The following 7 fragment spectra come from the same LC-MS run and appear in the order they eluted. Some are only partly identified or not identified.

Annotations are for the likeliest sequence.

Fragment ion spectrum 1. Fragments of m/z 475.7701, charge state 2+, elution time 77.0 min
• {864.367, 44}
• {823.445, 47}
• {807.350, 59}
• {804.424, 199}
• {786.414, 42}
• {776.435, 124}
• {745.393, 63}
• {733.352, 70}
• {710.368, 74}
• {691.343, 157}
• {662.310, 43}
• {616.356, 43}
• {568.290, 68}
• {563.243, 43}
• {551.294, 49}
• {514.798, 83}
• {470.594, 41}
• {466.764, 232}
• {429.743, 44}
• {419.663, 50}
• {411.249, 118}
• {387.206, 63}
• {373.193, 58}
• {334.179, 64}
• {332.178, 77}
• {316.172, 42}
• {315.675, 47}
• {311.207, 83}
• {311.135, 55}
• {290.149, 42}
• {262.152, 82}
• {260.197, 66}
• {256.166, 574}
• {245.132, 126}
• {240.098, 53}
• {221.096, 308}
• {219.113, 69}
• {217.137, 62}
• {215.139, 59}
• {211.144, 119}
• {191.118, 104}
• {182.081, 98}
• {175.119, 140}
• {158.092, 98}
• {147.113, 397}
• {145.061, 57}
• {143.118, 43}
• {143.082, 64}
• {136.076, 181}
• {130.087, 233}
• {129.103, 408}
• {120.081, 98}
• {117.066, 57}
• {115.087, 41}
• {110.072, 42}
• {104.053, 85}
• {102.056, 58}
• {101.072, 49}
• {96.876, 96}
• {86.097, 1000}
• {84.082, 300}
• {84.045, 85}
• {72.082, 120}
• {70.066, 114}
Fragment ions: 147.11 [y1 +K] | 260.20 [y2 +L] | 411.25 [y6++] | 691.34 [b5] | 804.42 [b6 +L] | 129.10 [y1-H2O] | 130.09 [y1-NH3] | 786.41 [b6-H2O] | 102.06 [a1] | 215.14 [a2] | 776.44 [a6] | 466.76 [p-H2O++] | 84.05 [immonium E-H2O] | 84.08 [immonium K-NH3] | 86.10 [immonium L/I] | 136.08 [immonium Y]
What it could be:
* ELREYLK (strong, 90%)
Explained intensity: 47%

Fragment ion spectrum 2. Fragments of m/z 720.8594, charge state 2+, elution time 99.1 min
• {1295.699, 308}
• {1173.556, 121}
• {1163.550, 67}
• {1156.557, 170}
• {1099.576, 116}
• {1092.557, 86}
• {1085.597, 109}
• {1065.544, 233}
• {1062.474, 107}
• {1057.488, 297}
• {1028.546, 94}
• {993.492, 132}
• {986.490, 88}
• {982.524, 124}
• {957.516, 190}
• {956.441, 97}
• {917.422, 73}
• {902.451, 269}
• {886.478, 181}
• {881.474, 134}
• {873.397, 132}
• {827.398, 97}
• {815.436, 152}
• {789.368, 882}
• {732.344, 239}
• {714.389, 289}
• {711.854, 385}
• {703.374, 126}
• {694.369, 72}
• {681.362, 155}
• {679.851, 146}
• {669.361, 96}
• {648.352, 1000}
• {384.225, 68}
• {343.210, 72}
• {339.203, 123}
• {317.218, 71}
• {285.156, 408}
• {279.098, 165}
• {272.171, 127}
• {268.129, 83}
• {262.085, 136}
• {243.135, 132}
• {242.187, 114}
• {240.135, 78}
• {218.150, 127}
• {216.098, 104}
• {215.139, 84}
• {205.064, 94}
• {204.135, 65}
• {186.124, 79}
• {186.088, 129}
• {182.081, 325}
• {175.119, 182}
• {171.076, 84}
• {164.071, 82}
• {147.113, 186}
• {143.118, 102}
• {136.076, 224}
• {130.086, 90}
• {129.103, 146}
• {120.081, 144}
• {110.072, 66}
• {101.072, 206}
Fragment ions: 147.11 [y1 +K] | 218.15 [y2 +A] | 317.22 [y3 +V] | 827.40 [y7] | 956.44 [y8 +E] | 1057.49 [y9 +T] | 1156.56 [y10 +V] | 186.09 [b2 +QG] | 285.16 [b3 +V] | 384.23 [b4 +V] | 129.10 [y1-H2O] | 130.09 [y1-NH3] | 993.49 [y9-CH4SO] | 1092.56 [y10-CH4SO] | 268.13 [b3-NH3] | 101.07 [a1] | 711.85 [p-H2O++] | 136.08 [immonium Y]
What it could be:
* QGVVTEEM(ox)AYVAK (very strong, 99%)
Explained intensity: 28%

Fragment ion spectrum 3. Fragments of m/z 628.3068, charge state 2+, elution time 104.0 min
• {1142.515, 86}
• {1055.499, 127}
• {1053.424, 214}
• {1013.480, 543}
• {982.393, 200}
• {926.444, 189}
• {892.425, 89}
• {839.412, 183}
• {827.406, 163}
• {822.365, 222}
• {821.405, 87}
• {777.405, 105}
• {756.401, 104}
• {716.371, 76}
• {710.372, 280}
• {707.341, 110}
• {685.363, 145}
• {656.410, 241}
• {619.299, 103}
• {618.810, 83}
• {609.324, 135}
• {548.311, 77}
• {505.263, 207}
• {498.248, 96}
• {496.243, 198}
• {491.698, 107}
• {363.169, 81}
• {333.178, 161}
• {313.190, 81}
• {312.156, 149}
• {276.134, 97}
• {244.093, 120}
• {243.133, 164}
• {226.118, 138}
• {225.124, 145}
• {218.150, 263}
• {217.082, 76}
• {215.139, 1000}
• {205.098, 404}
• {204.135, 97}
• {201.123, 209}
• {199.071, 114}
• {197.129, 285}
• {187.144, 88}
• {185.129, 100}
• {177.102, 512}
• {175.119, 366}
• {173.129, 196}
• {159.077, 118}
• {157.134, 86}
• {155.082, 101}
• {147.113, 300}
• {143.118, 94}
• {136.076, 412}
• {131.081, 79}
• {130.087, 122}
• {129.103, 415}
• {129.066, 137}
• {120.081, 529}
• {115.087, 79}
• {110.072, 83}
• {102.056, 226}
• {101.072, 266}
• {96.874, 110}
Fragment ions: 147.11 [y1 +K] | 218.15 [y2 +A] | 333.18 [y3 +D] | 496.24 [y4 +Y] | 609.32 [y5 +L] | 710.37 [y6 +T] | 839.41 [y7 +E] | 926.44 [y8 +S] | 1013.48 [y9 +S] | 243.13 [b2 +EI] | 129.10 [y1-H2O] | 130.09 [y1-NH3] | 201.12 [y2-NH3] | 821.41 [y7-H2O] | 225.12 [b2-H2O] | 312.16 [b3-H2O] | 102.06 [a1] | 215.14 [a2] | 619.30 [p-H2O++] | 136.08 [immonium Y]
What it could be:
* EISSETLYDAK (very strong, 99%)
Explained intensity: 43%

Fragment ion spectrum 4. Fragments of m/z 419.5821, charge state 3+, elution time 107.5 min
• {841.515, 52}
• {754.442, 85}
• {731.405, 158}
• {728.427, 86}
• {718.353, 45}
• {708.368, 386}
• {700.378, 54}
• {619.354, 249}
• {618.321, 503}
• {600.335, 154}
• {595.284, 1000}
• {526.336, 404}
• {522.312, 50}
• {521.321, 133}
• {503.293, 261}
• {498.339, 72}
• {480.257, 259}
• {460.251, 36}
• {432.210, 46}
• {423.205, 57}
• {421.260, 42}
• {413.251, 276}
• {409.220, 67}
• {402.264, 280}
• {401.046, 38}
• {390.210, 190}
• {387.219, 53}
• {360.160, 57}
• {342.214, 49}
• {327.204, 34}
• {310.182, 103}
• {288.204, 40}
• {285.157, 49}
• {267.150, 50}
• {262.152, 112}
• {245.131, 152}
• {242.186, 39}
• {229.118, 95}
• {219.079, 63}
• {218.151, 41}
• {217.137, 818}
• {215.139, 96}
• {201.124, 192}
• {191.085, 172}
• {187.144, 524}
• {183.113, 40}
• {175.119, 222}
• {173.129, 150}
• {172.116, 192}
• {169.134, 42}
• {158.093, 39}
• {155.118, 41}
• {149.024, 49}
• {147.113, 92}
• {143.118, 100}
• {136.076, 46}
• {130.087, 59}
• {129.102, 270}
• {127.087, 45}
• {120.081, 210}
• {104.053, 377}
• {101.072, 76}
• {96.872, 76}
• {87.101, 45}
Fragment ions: 175.12 [y1 +R] | 262.15 [y2 +S] | 390.21 [y3 +Q] | 503.29 [y4 +L] | 618.32 [y5 +D] | 731.41 [y6 +L] | 342.21 [b4] | 413.25 [b5 +A] | 526.34 [b6 +I] | 754.44 [b8 +LD] | 158.09 [y1-NH3] | 183.11 [b2-NH3] | 127.09 [b3-H2O++] | 498.34 [a6] | 285.16 [int. AAAA] | 327.20 [int. AAAI] | 101.07 [immonium Q]
What it could be:
* KAAAAILDLQSR (very strong, 99%)
Explained intensity: 26%
Probably co-isolated: MLDAFSR, 2+, precursor 420.21. Ions: 245.13 [b2] | 360.16 [b3] | 409.22 [y3] | 480.26 [y4] | 595.28 [y5] | 708.37 [y6]

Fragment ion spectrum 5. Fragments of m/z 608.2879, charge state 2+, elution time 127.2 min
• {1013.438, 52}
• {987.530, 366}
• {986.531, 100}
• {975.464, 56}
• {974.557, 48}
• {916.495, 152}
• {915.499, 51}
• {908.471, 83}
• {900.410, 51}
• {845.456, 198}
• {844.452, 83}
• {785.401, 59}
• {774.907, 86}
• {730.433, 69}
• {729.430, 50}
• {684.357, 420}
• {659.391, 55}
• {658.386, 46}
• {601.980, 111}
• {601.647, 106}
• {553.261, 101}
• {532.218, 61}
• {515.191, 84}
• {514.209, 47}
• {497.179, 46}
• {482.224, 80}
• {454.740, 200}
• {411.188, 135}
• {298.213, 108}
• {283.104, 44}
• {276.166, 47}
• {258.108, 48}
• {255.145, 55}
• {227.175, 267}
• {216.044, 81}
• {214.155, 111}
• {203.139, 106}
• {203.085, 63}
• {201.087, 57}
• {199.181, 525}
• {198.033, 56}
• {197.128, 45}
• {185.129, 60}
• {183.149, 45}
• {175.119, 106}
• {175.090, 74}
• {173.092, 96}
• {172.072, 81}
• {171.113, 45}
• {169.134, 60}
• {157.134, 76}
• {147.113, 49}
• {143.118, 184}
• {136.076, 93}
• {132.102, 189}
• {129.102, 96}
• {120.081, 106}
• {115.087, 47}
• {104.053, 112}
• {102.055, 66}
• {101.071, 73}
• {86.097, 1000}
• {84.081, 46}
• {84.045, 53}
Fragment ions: 132.10 [y1 +I] | 203.14 [y2 +A] | 684.36 [y7] | 785.40 [y8 +T] | 172.07 [b2 +GN] | 532.22 [b6] | 1013.44 [b11] | 185.13 [y2-H2O] | 283.10 [b4-NH3] | 514.21 [b6-H2O] | 515.19 [b6-NH3] | 258.11 [int. DAA] | 411.19 [int. PPTD] | 482.22 [int. PPTDA] | 553.26 [int. PPTDAA] | 86.10 [immonium L/I] | 104.05 [immonium M]
What it could be:
* GNAGMTPPTDAAI (strong, 90%)
Explained intensity: 36%

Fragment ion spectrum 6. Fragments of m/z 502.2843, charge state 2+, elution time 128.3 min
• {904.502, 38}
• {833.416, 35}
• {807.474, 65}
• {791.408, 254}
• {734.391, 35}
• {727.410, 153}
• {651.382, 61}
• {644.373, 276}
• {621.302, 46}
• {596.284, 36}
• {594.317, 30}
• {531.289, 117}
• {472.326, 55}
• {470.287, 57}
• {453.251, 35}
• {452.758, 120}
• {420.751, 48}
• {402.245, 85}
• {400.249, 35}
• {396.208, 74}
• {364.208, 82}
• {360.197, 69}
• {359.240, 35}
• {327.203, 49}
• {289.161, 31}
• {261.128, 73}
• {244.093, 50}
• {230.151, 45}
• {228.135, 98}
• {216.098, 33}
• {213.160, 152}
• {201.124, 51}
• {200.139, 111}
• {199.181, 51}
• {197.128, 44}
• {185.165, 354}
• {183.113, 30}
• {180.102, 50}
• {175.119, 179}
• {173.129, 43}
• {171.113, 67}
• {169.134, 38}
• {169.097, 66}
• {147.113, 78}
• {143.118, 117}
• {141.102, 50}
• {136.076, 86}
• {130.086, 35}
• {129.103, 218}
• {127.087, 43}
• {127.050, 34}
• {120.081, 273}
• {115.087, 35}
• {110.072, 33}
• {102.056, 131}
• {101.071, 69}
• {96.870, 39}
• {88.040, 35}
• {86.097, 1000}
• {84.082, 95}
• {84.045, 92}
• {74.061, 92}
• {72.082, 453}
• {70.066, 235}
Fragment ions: 175.12 [y1 +R] | 289.16 [y2 +N] | 402.25 [y3 +L] | 531.29 [y4 +E] | 644.37 [y5 +L] | 791.41 [y6 +M(ox)] | 396.21 [y6++] | 213.16 [b2 +VL] | 360.20 [b3 +M(ox)] | 727.41 [y6-CH4SO] | 364.21 [y6-CH4SO++] | 185.17 [a2] | 470.29 [p-CH4SO++] | 200.14 [int. LN-CO] | 228.14 [int. LN] | 261.13 [int. LM(ox)] | 72.08 [immonium V] | 84.05 [immonium E-H2O] | 86.10 [immonium L/I] | 102.06 [immonium E]
What it could be:
* VLM(ox)LELNR (moderate, 80%)
* VIM(ox)LELNR (very weak, 20%)

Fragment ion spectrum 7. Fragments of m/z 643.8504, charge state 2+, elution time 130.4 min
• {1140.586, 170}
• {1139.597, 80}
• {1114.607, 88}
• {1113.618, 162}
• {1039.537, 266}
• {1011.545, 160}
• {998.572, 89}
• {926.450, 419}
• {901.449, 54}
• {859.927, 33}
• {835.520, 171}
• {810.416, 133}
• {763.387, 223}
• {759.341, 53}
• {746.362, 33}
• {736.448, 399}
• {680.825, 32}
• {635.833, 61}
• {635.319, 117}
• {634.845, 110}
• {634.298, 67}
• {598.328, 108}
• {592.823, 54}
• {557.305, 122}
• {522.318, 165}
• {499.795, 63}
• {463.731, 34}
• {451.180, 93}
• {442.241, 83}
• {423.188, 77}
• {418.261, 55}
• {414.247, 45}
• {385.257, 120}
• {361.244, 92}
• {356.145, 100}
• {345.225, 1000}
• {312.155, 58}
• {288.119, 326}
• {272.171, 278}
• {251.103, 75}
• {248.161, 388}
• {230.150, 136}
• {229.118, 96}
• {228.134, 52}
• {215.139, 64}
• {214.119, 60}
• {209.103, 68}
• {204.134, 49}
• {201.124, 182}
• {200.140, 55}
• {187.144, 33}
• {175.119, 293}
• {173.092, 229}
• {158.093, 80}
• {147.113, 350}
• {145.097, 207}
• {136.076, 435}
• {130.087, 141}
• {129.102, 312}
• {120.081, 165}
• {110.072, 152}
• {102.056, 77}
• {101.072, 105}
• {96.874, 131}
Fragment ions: 175.12 [y1 +R] | 272.17 [y2 +P] | 385.26 [y3 +I] | 522.32 [y4 +H] | 736.45 [y6 +TL] | 835.52 [y7 +V] | 418.26 [y7++] | 998.57 [y8 +Y] | 499.80 [y8++] | 1113.62 [y9 +D] | 557.31 [y9++] | 592.82 [y10++ +A] | 173.09 [b2 +TA] | 288.12 [b3 +D] | 451.18 [b4 +Y] | 901.45 [b8] | 158.09 [y1-NH3] | 746.36 [b7-H2O] | 145.10 [a2] | 423.19 [a4] | 634.85 [p-NH3++] | 110.07 [immonium H] | 136.08 [immonium Y]
What it could be:
* TADYVTLHIPR picked at isotope +1 (strong, 90%)
Explained intensity: 39%

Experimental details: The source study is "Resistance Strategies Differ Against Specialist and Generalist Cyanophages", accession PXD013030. Recorded for this sample: organism: Synechococcus; treatment: cyanophage infection. Proteins were subjected to digestion with trypsin. Measured on Q Exactive (HCD).